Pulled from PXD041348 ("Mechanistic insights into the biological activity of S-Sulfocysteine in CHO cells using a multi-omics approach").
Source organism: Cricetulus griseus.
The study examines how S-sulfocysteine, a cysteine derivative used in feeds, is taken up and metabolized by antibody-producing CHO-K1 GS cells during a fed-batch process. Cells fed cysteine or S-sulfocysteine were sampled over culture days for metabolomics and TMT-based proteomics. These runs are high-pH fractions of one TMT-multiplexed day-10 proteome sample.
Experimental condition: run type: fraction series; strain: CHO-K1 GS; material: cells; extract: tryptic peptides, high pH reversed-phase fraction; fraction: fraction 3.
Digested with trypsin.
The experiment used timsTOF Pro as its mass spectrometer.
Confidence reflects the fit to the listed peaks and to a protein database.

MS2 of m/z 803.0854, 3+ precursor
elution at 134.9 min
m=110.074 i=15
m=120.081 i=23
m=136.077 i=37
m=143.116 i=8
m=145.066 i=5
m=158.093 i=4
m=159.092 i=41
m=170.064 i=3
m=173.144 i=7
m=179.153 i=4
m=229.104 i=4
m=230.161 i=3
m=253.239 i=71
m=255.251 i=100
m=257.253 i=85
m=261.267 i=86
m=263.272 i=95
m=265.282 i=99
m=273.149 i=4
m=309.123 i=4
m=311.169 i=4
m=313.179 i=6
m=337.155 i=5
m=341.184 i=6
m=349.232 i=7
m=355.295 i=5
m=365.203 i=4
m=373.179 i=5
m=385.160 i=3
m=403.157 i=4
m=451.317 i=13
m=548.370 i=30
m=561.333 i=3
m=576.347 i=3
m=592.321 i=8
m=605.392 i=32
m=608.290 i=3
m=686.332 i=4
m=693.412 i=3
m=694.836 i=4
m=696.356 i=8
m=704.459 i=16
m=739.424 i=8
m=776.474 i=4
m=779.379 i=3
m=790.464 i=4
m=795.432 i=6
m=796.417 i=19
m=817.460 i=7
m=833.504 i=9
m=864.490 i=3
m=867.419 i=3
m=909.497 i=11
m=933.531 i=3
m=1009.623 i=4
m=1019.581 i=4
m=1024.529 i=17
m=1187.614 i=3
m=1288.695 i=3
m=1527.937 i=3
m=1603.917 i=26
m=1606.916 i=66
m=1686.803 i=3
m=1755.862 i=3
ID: [TMTpro]-GTEFGIDYNSWEVGPK[TMTpro] - 0.99
Monoisotopic mass: 2406.2353 Da
Intensity explained: 24%
Cleavages seen: 10 of 15
Protein: Protein AAR2 homolog (Aar2, G3GXV6)
Organism: Cricetulus griseus
Peak annotations: {"451.317": "y1", "548.370": "y2", "605.392": "y3", "704.459": "y4", "833.504": "y5", "1019.581": "y6", "592.321": "b3", "796.417": "b5", "909.497": "b6", "1024.529": "b7", "403.157": "int. SWE", "120.081": "imm. F", "136.077": "imm. Y", "159.092": "imm. W"}